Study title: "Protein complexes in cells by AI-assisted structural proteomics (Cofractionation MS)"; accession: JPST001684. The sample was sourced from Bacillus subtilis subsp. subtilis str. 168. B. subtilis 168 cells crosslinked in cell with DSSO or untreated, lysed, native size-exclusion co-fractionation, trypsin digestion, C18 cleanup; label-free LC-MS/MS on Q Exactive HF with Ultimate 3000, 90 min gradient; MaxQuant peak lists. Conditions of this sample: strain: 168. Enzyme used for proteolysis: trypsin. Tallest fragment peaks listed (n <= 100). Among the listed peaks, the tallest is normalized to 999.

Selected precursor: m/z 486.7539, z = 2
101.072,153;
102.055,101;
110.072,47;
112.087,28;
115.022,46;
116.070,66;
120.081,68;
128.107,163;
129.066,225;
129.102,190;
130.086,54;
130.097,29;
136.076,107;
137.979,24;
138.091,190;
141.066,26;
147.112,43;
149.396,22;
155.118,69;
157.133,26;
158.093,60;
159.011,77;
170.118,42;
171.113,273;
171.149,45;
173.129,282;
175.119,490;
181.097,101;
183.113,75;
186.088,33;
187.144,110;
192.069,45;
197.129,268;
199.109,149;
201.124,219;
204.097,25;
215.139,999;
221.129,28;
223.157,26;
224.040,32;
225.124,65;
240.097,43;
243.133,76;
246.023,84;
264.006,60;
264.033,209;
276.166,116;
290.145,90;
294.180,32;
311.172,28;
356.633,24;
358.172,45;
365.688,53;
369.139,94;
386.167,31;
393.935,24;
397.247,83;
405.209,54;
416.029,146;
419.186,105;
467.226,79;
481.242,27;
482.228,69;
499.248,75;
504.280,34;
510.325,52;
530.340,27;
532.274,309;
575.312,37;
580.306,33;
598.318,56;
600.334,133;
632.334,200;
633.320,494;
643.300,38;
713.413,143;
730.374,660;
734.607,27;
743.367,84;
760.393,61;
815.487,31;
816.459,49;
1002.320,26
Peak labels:
175.12 y1 +R
290.15 y2 +D
419.19 y3 +E
532.27 y4 +L
633.32 y5 +T
730.37 y6 +P
365.69 y6^2+
243.13 b2 +EI
158.09 y1-NH3
225.12 b2-H2O
102.06 a1
215.14 a2
112.09 immonium R-NH3
Candidate: EIPTLEDR
Reliability: secure
Runners-up: none found
PTMs: none; Formula: C41H69N11O16; Calculated mass: 971.4924 Da; Error: +0.9 ppm; Backbone bonds with an ion: 6 of 7; Species: Bacillus subtilis; Precursor neutral mass: 971.493 Da